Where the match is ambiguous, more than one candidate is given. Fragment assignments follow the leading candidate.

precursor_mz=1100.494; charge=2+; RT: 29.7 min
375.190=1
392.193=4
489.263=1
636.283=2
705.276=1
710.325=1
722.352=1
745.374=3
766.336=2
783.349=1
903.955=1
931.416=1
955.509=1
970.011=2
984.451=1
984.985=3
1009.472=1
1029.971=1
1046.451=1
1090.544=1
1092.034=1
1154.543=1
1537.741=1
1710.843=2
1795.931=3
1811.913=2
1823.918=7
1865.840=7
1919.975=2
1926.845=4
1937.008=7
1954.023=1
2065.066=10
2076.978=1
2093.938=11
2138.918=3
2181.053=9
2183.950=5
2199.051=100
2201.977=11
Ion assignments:
- 1926.85: y15
- 636.28: b5
- 783.35: b6 +F
- 766.34: b6-NH3
Rank 1: LC(+57.02)FNTFFNFEDM(+15.99)QEITK - toss-up
Precursor neutral mass: 2198.973 Da

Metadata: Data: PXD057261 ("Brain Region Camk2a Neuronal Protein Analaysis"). In terms of species, the sample is from Mus musculus. Experimental condition: extract: BONCAT-labelled protein enrichment (DBCO beads). Cleaved with trypsin. The instrument was timsTOF Pro.